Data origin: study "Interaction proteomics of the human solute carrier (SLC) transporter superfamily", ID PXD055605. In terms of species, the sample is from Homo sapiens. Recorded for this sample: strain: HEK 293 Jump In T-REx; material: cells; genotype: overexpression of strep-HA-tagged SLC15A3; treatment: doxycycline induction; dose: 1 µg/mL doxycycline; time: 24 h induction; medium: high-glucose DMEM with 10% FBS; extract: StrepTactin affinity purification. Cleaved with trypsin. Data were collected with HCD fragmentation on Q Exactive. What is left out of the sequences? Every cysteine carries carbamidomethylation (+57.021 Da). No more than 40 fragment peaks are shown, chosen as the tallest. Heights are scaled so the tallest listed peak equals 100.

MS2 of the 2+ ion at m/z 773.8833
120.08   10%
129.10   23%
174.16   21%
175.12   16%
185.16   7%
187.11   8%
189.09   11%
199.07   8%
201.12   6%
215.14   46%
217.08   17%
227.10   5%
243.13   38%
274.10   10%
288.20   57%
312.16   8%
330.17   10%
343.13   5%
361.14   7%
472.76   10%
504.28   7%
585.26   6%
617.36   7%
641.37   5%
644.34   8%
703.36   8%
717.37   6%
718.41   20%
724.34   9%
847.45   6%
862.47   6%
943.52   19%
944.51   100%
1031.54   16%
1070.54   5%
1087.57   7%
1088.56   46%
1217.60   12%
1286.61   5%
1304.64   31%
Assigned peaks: 175.12 = y1, 288.20 = y2, 504.28 = y4, 617.36 = y5, 718.41 = y6, 847.45 = y7, 944.51 = y8, 472.76 = y8^2, 1031.54 = y9, 1088.56 = y10, 1217.60 = y11, 1304.64 = y12, 243.13 = b2, 330.17 = b3, 1070.54 = y10-18, 312.16 = b3-18, 585.26 = b6-18, 215.14 = a2, 189.09 = internal ES-28, 199.07 = internal ES-18, 217.08 = internal ES, 227.10 = internal PE, 274.10 = internal SEG, 361.14 = internal SEGS
Peptide: LESEGSPETLTN[Deamidated]LR (confidence 0.99)
Chemical formula: C64H107N17O27; Theoretical neutral mass: 1545.7522 Da; Precursor mass error: -0.1 ppm; Bonds covered: 11 of 13; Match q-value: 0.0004; Source protein: Very-long-chain (3R)-3-hydroxyacyl-CoA dehydratase 3 (HACD3, Q9P035); Position in protein: 133-146; Taxon: Homo sapiens; Neutral mass: 1545.752 Da